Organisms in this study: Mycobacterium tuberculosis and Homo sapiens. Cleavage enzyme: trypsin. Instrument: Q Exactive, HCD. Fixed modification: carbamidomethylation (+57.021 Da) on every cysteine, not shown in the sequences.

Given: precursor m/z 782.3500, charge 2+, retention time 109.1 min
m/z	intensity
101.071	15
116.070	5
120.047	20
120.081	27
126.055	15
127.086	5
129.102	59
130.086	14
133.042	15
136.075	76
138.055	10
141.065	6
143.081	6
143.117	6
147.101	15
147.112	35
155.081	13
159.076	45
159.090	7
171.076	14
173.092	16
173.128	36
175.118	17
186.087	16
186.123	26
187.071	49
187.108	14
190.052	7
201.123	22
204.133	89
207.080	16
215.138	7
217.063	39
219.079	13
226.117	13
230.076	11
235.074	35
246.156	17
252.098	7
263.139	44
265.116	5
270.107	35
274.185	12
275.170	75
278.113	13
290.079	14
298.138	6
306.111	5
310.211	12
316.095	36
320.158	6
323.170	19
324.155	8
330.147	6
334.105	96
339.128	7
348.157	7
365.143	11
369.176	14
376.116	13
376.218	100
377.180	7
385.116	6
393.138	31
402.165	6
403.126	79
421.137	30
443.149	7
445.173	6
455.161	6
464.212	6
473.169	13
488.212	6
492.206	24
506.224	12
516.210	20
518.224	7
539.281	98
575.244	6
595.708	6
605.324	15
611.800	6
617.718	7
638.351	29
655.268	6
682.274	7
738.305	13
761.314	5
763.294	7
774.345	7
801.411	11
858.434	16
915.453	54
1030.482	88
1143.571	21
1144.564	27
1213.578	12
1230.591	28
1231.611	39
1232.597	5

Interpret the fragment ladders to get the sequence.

The neutral mass of the precursor (m/z 782.3500, 2+) is 1562.685 Da.

y series (read from the C-terminus; start 19.018, water plus a proton):
y1 147.112: +128.094 = K
y2 204.133: +57.021 = G
y3 275.170: +71.037 = A
y4 376.218: +101.048 = T
y5 539.281: +163.063 = Y
y6 638.351: +99.070 = V
y7 801.411: +163.060 = Y
y8 858.434: +57.023 = G
y9 915.453: +57.019 = G
y10 1030.482: +115.029 = D
y11 1143.571: +113.089 = L/I
y12 1230.591: +87.020 = S
How far from the last y ion to MH+? 333.10 = a gap (could be M(+15.99) + W, in either order)

The b series is read from the N-terminus and starts from a proton (1.007):
b 187.071: +186.064 = a gap (could be W, or A + D, or E + G, in either order)
b 334.105: +147.034 = M(+15.99)
b 421.137: +87.032 = S
b 763.294: +342.157 = a gap that this step does not resolve

The steps fix [186.064 Da]M(ox)SLDGGYVYTAGK, where a mass stands for residues that they leave open. I and L are not distinguished.

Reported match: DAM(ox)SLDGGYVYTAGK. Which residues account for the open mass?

DA weighs 186.064, for the gap of 186.064.
Calculated mass 1562.692 Da; observed 1562.685 Da.

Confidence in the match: secure, 99%
Matched peaks: 129.102 y1-H2O+, 130.086 y1-NH3+, 136.075 immonium Y, 147.112 y1+, 155.081 int(TA-H2O), 159.076 a2+, 173.092 int(TA), 173.128 int(SL-CO), 186.123 y2-H2O+, 187.071 b2+, 187.108 y2-NH3+, 201.123 int(SL), 204.133 y2+, 207.080 int(M(ox)S-CO), 217.063 int(M(ox)S-H2O), 219.079 int(AM(ox)), 230.076 int(DGG), 235.074 int(M(ox)S), 263.139 int(YV), 265.116 int(YT), 270.107 b3-CH4SO+, 275.170 y3+, 278.113 int(GGY), 306.111 a3+, 316.095 b3-H2O+, 320.158 int(GYV), 330.147 int(M(ox)SL-H2O), 334.105 b3+, 348.157 int(M(ox)SL), 376.218 y4+, 377.180 int(GGYV), 393.138 int(DGGY), 403.126 b4-H2O+, 421.137 b4+, 516.210 b5-H2O+, 539.281 y5+, 638.351 y6+, 763.294 b8+, 801.411 y7+, 858.434 y8+, 915.453 y9+, 1030.482 y10+, 1143.571 y11+, 1213.578 y12-NH3+, 1230.591 y12+